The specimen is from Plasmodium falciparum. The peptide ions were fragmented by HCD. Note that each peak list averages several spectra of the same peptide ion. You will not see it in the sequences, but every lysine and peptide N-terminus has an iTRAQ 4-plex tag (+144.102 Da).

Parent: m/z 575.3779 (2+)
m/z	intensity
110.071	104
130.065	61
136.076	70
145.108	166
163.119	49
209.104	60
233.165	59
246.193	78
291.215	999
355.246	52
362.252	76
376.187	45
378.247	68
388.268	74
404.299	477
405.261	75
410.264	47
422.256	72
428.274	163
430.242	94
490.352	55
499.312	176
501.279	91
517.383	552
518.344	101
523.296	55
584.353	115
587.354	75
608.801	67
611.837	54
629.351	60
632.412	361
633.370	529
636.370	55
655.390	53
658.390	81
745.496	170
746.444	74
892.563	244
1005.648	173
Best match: LFLDLIK [very high]
Formula: C51[13C]6H96N10[15N]2O12; Calculated monoisotopic mass: 1148.7413 Da; Share of listed intensity explained: 63%; Cleavages seen: 6 of 6; Order not fixed by the main ion series: none
Explained peaks: 145.108: whole tag | 291.215: y1 | 376.187: FLD internal | 404.299: y2 | 405.261: b2 | 490.352: a3 | 517.383: y3 | 518.344: b3 | 632.412: y4 | 633.370: b4 | 745.496: y5 | 892.563: y6